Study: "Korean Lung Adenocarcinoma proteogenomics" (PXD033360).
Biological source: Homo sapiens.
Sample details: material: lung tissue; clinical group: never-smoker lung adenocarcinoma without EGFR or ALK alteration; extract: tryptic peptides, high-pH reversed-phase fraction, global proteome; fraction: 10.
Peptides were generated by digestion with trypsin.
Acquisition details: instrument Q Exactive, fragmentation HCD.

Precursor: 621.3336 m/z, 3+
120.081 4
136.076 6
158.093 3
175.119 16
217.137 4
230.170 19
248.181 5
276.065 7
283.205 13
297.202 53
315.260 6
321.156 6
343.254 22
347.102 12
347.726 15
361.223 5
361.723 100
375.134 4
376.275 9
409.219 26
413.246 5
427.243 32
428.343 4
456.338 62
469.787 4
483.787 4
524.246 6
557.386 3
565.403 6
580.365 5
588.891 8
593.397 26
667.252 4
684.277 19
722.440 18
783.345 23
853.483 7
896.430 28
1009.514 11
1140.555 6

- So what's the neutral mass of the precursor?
  Take the m/z, subtract 1.00728, multiply what remains by 3, and you get 1860.979 Da.

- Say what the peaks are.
  imm(Y) at 136.076 | y1-NH3 at 158.093 | y1 at 175.119 | intact tag at 230.170 | internal-C(cam)D at 276.065 | b3²⁺ at 297.202 | a1 at 315.260 | y2-NH3 at 321.156 | b1 at 343.254 | internal-C(cam)DA at 347.102 | b4²⁺ at 361.723 | internal-VC(cam)D at 375.134 | y3 at 409.219 | b5²⁺ at 427.243 | a2 at 428.343 | b2 at 456.338 | b6²⁺ at 483.787 | y4 at 524.246 | a3 at 565.403 | b3 at 593.397 | y5-NH3 at 667.252 | y5 at 684.277 | b4 at 722.440 | y6 at 783.345 | b5 at 853.483 | y7 at 896.430 | y8 at 1009.514 | y9 at 1140.555

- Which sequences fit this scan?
  (tmt)-LLHEMILVC(cam)DAYR
Probability correct: 99%

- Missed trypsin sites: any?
  No missed sites.

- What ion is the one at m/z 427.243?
  You are looking at b5²⁺ at m/z 427.243, which corresponds to the first 5 residues (LLHEM), charge 2+.